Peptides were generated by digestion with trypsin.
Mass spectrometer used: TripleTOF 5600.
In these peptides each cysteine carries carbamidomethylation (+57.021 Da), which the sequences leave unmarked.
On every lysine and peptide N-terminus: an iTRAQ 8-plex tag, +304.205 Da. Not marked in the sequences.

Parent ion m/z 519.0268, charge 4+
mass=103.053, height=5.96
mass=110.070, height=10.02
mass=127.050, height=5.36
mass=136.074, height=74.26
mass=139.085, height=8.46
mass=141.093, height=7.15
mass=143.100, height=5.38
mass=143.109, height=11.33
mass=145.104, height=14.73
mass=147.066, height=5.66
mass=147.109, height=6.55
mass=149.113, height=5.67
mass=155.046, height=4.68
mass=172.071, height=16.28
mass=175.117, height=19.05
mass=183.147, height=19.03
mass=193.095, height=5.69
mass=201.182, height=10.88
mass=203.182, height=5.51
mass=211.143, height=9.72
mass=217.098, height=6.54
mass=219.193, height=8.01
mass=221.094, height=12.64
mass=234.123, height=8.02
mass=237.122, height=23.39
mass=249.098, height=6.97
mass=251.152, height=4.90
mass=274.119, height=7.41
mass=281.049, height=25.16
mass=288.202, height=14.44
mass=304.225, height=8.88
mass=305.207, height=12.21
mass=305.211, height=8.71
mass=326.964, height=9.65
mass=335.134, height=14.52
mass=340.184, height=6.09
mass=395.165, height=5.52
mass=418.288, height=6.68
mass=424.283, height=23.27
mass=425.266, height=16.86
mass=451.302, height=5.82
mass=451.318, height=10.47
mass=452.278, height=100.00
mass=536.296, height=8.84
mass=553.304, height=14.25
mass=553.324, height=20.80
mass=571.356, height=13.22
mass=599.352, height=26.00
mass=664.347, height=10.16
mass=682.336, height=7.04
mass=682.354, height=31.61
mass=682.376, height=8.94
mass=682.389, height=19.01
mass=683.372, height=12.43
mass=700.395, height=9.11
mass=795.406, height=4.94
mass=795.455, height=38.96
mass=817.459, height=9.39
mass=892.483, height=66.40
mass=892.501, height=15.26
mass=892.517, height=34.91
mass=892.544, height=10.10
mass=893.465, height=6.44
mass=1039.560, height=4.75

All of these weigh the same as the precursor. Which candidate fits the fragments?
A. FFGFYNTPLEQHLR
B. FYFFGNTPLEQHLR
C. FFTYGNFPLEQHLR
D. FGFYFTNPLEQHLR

FFTYGNFPLEQHLR, labeled C.

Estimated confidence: 99%
Assigned peaks:
ion	m/z
y1	175.117
y2	288.202
y3	425.266
y4	553.324
y5	682.354
y6	795.455
y7	892.501
y8	1039.560
b1	452.278
b2	599.352
b3	700.395
b12++	893.465
y4-NH3	536.296
y5-H2O	664.347
b3-H2O	682.389
a1	424.283
a2	571.356
internal GN	172.071
internal PL-CO	183.147
internal YG-CO	193.095
internal PL	211.143
internal YG	221.094
internal HL	251.152
internal YGN	335.134
internal PLE	340.184
internal EQH	395.165
imm. H	110.070
imm. Y	136.074
tag ion	305.211